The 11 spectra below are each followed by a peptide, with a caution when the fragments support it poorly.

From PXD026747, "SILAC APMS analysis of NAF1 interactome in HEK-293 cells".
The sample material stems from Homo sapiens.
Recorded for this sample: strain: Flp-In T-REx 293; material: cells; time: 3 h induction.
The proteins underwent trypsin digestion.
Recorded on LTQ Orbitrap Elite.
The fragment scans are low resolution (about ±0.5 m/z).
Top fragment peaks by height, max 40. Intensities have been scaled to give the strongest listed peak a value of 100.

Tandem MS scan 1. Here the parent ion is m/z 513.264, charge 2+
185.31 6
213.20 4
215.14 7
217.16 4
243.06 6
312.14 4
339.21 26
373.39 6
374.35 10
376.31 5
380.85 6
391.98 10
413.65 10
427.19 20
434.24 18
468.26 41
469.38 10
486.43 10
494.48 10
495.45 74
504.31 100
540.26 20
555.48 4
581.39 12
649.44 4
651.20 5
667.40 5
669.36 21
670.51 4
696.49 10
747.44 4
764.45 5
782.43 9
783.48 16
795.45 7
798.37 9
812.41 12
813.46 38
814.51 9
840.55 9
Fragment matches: a2 at 215.14, b2 at 243.06, b3-H2O at 312.14, y3 at 339.21, b4-H2O at 427.19, y4 at 468.26, y4 M+1 at 469.38, prec-H2O^2 at 504.31, b5-H2O at 540.26, y5 at 581.39, b6-H2O at 669.36, b6-H2O M+1 at 670.51, y6 at 696.49, y7 at 783.48
Peptide: ELSDLESAR[Label:13C(6)] - 99%
Mods: a heavy SILAC label on R9
Monoisotopic mass: 1024.5132 Da
Intensity explained: 50%
Bond coverage: 5 of 8
Observed mass: 1024.513 Da

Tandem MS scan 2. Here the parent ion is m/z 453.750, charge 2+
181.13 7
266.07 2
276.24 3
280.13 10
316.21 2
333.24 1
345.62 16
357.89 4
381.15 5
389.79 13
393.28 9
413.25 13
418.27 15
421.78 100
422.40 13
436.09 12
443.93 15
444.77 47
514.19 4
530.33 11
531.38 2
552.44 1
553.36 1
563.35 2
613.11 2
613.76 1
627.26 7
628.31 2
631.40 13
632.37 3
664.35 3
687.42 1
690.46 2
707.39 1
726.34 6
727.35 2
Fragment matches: y1 at 181.13, b3 at 276.24, y2 at 280.13, y6^2 at 389.79, y3 at 393.28, y7^2 at 418.27, prec-H2O^2 at 444.77, b5 at 514.19, y4 at 530.33, y4 M+1 at 531.38, b6 at 627.26, b6 M+1 at 628.31, y5 at 631.40, y5 M+1 at 632.37, b7 at 726.34, b7 M+1 at 727.35
Peptide: AGM[Oxidation]THIVR[Label:13C(6)] - 99%
Mods: oxidation on M3 and a heavy SILAC label on R8
Monoisotopic mass: 905.4849 Da
Intensity explained: 44%
Bond coverage: 7 of 7
Observed mass: 905.485 Da

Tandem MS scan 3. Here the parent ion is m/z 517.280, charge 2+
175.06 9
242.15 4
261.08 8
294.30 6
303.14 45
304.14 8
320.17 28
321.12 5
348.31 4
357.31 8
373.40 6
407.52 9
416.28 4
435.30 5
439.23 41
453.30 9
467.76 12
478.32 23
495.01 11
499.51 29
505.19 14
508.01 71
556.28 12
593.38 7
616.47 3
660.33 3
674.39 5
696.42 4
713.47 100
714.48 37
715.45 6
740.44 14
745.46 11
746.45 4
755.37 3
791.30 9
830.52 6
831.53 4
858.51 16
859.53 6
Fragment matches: b3 at 294.30, y7^2 at 439.23, y8^2 at 467.76, y4 at 478.32, prec-H2O^2 at 508.01, b5 at 556.28, y5 at 593.38, y6 at 740.44
Peptide: VGHFDPVTR[Label:13C(6)] - 99%
Mods: a heavy SILAC label on R9
Monoisotopic mass: 1032.5448 Da
Intensity explained: 30%
Bond coverage: 5 of 8
Observed mass: 1032.545 Da

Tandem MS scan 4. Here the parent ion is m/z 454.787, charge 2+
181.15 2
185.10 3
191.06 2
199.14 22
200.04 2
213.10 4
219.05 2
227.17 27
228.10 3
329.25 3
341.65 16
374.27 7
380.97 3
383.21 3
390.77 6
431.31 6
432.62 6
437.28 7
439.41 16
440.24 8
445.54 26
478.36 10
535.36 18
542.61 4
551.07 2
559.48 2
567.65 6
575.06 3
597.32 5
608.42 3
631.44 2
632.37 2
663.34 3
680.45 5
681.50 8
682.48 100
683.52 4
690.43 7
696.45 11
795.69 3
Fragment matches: y1 at 181.15, a2 at 199.14, b2 at 227.17, y6^2 at 341.65, b3 at 374.27, b4 at 431.31, prec-H2O^2 at 445.54, y4 at 478.36, y5 at 535.36, y6 at 682.48, y6 M+1 at 683.52
Peptide: LLFGPTVR[Label:13C(6)] - 99%
Mods: a heavy SILAC label on R8
Monoisotopic mass: 907.5587 Da
Intensity explained: 64%
Bond coverage: 4 of 7
Observed mass: 907.559 Da

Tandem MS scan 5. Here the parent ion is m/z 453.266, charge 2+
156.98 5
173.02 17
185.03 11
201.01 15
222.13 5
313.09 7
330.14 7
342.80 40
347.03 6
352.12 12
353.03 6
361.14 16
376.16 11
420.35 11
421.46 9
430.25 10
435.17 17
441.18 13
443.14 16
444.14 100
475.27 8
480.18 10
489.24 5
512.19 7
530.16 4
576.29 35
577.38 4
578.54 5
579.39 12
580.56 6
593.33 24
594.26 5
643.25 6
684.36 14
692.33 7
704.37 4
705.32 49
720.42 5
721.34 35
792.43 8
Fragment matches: b2 at 185.03, y2 at 222.13, b3 at 313.09, y6-H2O^2 at 352.12, y6^2 at 361.14, prec-H2O^2 at 444.14, y4 at 480.18, y5-NH3 at 576.29, y5-NH3 M+1 at 577.38, y5 at 593.33, y5 M+1 at 594.26, b6 at 684.36, y6-NH3 at 704.37, y6 at 721.34, y7 at 792.43
Peptide: LAQLEEAK[Label:2H(4)] - 99%
Mods: a SILAC label on K8
Monoisotopic mass: 904.5168 Da
Intensity explained: 49%
Bond coverage: 5 of 7
Observed mass: 904.517 Da

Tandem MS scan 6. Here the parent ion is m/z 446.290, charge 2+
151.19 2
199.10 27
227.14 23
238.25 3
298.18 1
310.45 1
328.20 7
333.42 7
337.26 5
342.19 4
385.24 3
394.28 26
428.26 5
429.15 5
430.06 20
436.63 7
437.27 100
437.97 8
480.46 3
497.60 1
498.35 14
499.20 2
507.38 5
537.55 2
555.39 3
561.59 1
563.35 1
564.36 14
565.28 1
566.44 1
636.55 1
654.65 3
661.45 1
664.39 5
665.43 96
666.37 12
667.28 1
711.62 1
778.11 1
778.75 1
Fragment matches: a2 at 199.10, b2 at 227.14, y2 at 238.25, b3 at 328.20, y7^2 at 333.42, y3 at 337.26, b4 at 385.24, y4 at 394.28, prec-H2O^2 at 437.27, b5-H2O at 480.46, b5 at 498.35, b5 M+1 at 499.20, y5 at 507.38, b6 at 555.39, y6 at 564.36, y6 M+1 at 565.28, y7 at 665.43, y7 M+1 at 666.37
Peptide: LITGLGVGR[Label:13C(6)] - 99%
Mods: a heavy SILAC label on R9
Monoisotopic mass: 890.5645 Da
Intensity explained: 82%
Bond coverage: 6 of 8
Observed mass: 890.565 Da

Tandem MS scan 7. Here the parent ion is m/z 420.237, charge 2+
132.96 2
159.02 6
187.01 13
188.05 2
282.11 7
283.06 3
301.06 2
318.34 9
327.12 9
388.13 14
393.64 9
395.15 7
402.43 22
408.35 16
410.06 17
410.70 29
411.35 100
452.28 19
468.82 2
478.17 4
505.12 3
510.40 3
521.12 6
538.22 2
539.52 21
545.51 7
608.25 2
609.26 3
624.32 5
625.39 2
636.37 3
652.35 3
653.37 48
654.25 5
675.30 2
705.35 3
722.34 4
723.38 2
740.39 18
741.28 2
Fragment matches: a2 at 159.02, b2 at 187.01, y2 at 282.11, b3 at 301.06, y6-H2O^2 at 318.34, y6^2 at 327.12, b4 at 388.13, y3 at 395.15, prec-H2O^2 at 411.35, y4 at 452.28, y6-NH3 at 636.37, y6 at 653.37, y6 M+1 at 654.25, y7-H2O at 722.34, y7 at 740.39, y7 M+1 at 741.28
Peptide: VSNSGITR[Label:13C(6)] - 99%
Mods: a heavy SILAC label on R8
Monoisotopic mass: 838.4604 Da
Intensity explained: 61%
Bond coverage: 6 of 7
Observed mass: 838.459 Da

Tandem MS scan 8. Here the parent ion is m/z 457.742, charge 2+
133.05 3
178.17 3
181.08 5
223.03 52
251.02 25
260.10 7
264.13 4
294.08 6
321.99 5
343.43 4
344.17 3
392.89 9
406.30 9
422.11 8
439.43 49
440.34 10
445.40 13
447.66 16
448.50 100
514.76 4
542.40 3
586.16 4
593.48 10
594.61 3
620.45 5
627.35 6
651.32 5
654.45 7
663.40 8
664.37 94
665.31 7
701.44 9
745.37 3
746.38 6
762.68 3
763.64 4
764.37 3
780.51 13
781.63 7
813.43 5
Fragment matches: y1-H2O at 133.05, y2 at 264.13, b3 at 392.89, prec-H2O^2 at 448.50
Peptide: TQYEELK[Label:2H(4)] - 60%
Observed mass: 913.469 Da

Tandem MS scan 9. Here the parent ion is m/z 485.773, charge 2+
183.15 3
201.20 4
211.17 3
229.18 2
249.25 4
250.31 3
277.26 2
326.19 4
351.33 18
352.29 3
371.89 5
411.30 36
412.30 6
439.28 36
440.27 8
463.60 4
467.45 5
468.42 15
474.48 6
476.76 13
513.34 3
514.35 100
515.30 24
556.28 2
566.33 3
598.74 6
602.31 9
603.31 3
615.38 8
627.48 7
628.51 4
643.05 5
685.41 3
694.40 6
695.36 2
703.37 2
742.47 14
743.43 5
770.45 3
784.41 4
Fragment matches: a2 at 201.20, b2-H2O at 211.17, b2 at 229.18, b3-H2O at 326.19, y3 at 351.33, y3 M+1 at 352.29, b4-H2O at 439.28, b4-H2O M+1 at 440.27, prec-H2O^2 at 476.76, y4 at 514.35, y4 M+1 at 515.30, b5-H2O at 602.31, b5-H2O M+1 at 603.31, y5 at 627.48, b6-H2O at 703.37, y6 at 742.47, y6 M+1 at 743.43
Peptide: EVDIYTVK[Label:2H(4)] - 99%
Mods: a SILAC label on K8
Monoisotopic mass: 969.5321 Da
Intensity explained: 65%
Bond coverage: 4 of 7
Observed mass: 969.531 Da

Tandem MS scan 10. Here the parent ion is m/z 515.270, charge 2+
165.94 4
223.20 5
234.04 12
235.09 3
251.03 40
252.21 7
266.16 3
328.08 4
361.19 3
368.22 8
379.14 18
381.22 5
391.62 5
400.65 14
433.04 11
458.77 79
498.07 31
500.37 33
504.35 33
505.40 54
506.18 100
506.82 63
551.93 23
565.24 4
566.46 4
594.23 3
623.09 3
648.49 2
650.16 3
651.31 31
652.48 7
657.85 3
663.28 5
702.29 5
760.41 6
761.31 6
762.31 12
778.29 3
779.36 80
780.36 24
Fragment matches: a2 at 223.20, b2-NH3 at 234.04, b2 at 251.03, y2 at 328.08, b3-H2O at 361.19, b3 at 379.14, y7^2 at 458.77, prec-H2O^2 at 506.18, b5 at 565.24, y4 at 594.23, y5 at 651.31, y5 M+1 at 652.48, b6 at 702.29, y6-NH3 at 762.31, y6 at 779.36, y6 M+1 at 780.36
Peptide: IHQGEHFR[Label:13C(6)] - 99%
Mods: a heavy SILAC label on R8
Monoisotopic mass: 1028.5247 Da
Intensity explained: 56%
Bond coverage: 6 of 7
Observed mass: 1028.525 Da

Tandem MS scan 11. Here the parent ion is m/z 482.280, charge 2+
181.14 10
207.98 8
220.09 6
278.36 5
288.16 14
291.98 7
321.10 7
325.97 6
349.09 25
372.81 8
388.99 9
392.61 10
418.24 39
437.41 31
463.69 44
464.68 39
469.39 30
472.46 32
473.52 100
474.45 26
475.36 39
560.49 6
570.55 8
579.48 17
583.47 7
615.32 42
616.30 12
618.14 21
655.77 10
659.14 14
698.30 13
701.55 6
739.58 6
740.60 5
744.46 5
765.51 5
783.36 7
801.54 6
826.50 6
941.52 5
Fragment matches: y1 at 181.14, b2 at 220.09, a3 at 321.10, b3 at 349.09, y6^2 at 372.81, prec-H2O^2 at 473.52, b5 at 583.47, y5 at 615.32, y5 M+1 at 616.30, y6 at 744.46, b7-H2O at 765.51, y7 at 801.54
Peptide: R[Label:13C(6)]GEPHVTR[Label:13C(6)] - 98%
Mods: a heavy SILAC label on R1 and a heavy SILAC label on R8
Monoisotopic mass: 962.5449 Da
Intensity explained: 33%
Bond coverage: 5 of 7
Observed mass: 962.545 Da